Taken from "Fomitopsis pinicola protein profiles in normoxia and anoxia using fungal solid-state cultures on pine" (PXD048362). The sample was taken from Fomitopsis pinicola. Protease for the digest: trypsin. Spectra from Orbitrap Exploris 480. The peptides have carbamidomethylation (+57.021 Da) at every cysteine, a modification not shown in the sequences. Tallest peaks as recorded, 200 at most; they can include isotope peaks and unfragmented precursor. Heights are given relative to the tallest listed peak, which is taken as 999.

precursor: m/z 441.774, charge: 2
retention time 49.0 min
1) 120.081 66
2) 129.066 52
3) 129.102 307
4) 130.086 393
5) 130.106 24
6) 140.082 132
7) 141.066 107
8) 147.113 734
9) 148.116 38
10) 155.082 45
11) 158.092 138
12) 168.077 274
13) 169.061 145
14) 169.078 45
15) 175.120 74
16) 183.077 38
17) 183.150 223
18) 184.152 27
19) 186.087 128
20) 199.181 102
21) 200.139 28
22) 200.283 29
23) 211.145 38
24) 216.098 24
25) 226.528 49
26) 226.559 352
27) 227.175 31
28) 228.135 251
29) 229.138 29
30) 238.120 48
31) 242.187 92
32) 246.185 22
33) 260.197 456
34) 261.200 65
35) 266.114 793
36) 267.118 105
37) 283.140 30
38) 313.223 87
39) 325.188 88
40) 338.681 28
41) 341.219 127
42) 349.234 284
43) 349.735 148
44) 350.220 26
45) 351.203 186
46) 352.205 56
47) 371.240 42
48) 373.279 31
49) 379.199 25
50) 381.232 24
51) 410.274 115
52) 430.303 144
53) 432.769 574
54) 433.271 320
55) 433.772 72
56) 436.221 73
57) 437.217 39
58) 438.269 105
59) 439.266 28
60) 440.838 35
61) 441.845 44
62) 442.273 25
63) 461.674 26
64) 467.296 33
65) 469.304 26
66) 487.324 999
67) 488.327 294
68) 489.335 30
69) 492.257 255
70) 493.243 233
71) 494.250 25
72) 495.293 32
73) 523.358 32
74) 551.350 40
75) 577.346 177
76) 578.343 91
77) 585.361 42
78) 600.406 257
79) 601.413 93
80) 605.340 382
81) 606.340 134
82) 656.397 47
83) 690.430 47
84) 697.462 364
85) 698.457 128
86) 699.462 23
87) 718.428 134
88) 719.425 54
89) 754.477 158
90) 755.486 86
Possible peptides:
1) QGPLGGILK (99%)
Calculated mass: 881.5335 Da; Explained intensity: 80%; Cleavages seen: 8 of 8; Source protein: cytochrome-b5 reductase (FOMPIDRAFT_161535, S8E7L5); Residues: 325-333; Order not shown by the fragments: none
Peak identities:
  487.324 y5
  266.114 b3-17
  147.113 y1
  432.769 p-18(2+)
  260.197 y2
  130.086 y1-17
  605.340 b7-18
  697.462 y7
  433.271 p-18(2+) iso1
  129.102 y1-18
  488.327 y5 iso1
  349.234 y7(2+)
  168.077 b2-18
  600.406 y6
  492.257 b6-18
  228.135 int. LGG
  493.243 b6-17
  183.150 int. PL-28
  754.477 y8
  349.735 y7(2+) iso1
  169.061 b2-17
  430.303 y4
  158.092 a2
  718.428 b8-18
  606.340 b7-18 iso1
  186.087 b2
  341.219 int. LGGI
  267.118 b3-17 iso1
  438.269 int. PLGGI
  199.181 int. IL-28
  601.413 y6 iso1
  242.187 y2-18
  325.188 int. GPLG
  755.486 y8 iso1
  436.221 b5-17
  433.772 p-18(2+) iso2
  261.200 y2 iso1
  719.425 b8-18 iso1
  155.082 int. GP
  169.078 b2-18 iso1
  211.145 int. PL
  148.116 y1 iso1
  227.175 int. IL
  373.279 y3
  283.140 b3
  489.335 y5 iso2
  229.138 int. LGG iso1
  184.152 int. PL-28 iso1
  379.199 b4-17
  494.250 b6-17 iso1
  130.106 y1-18 iso1